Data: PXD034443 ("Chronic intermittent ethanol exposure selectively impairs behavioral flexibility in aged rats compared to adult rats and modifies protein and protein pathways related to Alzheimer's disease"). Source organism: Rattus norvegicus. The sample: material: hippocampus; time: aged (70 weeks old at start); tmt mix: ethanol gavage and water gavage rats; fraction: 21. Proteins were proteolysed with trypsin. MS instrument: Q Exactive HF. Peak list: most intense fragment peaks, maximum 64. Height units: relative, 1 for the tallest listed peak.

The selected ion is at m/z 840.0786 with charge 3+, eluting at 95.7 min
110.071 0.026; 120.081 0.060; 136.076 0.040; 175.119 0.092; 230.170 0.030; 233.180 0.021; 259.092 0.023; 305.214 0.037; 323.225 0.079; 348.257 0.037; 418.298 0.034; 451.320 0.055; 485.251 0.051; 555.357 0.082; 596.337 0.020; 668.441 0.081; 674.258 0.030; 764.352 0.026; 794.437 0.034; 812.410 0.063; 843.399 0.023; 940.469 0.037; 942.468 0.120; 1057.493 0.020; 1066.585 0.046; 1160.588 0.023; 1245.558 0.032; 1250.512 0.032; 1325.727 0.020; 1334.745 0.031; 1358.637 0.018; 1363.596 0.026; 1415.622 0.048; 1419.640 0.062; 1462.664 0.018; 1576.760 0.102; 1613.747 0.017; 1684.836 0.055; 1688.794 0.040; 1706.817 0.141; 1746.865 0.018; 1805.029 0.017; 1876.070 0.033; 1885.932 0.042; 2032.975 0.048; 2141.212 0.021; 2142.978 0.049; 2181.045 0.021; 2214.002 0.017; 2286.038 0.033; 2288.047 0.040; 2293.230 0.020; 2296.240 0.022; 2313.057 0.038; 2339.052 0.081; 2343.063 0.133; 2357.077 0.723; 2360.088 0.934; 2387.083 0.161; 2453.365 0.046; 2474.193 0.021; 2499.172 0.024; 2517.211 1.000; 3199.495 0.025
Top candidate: none found
Precursor neutral mass: 2517.214 Da